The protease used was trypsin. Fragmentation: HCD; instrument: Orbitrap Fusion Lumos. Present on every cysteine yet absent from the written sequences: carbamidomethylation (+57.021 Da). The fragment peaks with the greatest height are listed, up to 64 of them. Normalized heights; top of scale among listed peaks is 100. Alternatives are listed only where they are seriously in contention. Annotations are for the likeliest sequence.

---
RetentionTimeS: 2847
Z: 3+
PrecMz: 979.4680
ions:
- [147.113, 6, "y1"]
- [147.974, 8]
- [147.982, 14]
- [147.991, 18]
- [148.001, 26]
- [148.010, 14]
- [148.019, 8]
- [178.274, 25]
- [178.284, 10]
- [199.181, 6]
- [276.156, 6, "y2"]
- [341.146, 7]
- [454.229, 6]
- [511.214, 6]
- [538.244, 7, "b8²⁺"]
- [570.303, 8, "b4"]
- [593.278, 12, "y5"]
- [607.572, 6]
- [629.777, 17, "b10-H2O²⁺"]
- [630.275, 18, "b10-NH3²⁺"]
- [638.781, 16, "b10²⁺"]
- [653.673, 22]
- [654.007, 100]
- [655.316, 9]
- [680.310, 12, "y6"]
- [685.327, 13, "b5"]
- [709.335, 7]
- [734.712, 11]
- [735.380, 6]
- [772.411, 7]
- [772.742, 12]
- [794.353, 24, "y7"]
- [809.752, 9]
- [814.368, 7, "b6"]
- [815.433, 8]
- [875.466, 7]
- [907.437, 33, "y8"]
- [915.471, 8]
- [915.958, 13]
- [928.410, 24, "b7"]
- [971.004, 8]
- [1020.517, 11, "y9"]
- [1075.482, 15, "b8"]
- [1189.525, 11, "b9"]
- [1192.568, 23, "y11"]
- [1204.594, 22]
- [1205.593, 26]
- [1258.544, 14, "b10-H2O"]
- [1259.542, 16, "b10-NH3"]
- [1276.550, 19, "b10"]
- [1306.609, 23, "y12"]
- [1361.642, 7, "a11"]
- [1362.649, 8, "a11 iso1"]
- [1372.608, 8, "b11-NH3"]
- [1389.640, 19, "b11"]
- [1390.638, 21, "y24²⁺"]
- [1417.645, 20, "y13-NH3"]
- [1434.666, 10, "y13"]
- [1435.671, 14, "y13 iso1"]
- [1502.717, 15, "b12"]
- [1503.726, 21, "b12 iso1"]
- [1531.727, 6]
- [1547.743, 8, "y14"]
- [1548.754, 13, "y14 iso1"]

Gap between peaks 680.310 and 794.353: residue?
Observed 114.043, residue mass 114.043, matched to asparagine (N).

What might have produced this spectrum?
[Carbamyl]-IRQEDENFNSLLQNGDILNSSTEEK (85%)

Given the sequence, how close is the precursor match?
The mass error is +0.9 ppm, as the calculated m/z is 979.4671.